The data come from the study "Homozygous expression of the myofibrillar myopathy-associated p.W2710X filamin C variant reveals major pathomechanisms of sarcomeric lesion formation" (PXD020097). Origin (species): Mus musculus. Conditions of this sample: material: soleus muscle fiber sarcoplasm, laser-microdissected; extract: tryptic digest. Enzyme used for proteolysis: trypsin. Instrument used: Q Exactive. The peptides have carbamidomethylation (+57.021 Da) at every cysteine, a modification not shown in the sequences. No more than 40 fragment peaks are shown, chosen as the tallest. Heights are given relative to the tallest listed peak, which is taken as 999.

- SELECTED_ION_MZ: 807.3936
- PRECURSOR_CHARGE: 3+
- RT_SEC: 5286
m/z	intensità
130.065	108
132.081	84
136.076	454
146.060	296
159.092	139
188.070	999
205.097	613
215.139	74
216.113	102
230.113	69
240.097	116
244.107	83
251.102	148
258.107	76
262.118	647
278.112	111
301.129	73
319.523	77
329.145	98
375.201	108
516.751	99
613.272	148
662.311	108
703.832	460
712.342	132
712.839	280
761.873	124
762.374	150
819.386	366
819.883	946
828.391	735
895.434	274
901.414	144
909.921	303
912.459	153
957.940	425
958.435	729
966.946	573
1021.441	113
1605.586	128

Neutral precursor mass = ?
Taking the proton mass 1.00728 off the m/z and then multiplying by 3 gives 2419.159 Da.

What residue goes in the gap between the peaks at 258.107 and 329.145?
The two peaks differ by 71.038; this matches alanine (A), residue mass 71.037.

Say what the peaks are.
205.097: y1
262.118: y2
375.201: y3
258.107: b2
329.145: b3
613.272: b5
912.459: b8
828.391: b15++
909.921: b16++
966.946: b17++
244.107: y2-H2O
240.097: b2-H2O
895.434: b8-NH3
516.751: b9-NH3++
662.311: b12-NH3++
712.342: b13-H2O++
712.839: b13-NH3++
761.873: b14-H2O++
762.374: b14-NH3++
819.386: b15-H2O++
819.883: b15-NH3++
901.414: b16-NH3++
957.940: b17-H2O++
958.435: b17-NH3++
230.113: a2
278.112: internal-YN
301.129: internal-HY
136.076: imm Y
159.092: imm W

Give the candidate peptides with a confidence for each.
QEAHFSLVHYAGTVDYNILGW (near certain)

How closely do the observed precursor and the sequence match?
Error -0.3 ppm vs. calculated m/z 807.3938.